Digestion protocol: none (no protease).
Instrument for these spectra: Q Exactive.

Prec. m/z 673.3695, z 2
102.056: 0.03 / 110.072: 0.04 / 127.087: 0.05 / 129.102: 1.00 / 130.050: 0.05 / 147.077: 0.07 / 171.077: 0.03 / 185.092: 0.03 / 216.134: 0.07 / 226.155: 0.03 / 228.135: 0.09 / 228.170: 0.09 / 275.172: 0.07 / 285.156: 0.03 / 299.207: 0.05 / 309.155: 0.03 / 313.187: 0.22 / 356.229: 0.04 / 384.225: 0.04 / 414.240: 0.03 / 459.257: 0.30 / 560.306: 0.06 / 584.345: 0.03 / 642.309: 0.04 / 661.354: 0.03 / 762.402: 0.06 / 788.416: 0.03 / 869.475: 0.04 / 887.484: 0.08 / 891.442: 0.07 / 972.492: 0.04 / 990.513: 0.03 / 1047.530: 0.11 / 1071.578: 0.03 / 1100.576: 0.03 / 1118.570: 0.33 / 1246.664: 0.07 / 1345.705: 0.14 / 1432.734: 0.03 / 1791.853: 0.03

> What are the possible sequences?
1) VKAGVETTTPSKQ 0.99

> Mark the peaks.
147.08 y1 | 275.17 y2 | 459.26 y4 | 560.31 y5 | 661.35 y6 | 762.40 y7 | 891.44 y8 | 990.51 y9 | 1047.53 y10 | 1118.57 y11 | 1246.66 y12 | 228.17 b2 | 299.21 b3 | 356.23 b4 | 584.35 b6 | 887.48 b9 | 1071.58 b11 | 130.05 y1-NH3 | 972.49 y9-H2O | 869.48 b9-H2O | 185.09 internal-PS | 216.13 internal-SK | 228.14 internal-AGV | 313.19 internal-PSK | 102.06 imm(E)

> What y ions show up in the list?
y1, y2, y4, y5, y6, y7, y8, y9, y10, y11 and y12.

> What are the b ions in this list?
b2, b3, b4, b6, b9 and b11.

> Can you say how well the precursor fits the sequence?
The calculated m/z is 673.3697, so the error is -0.3 ppm.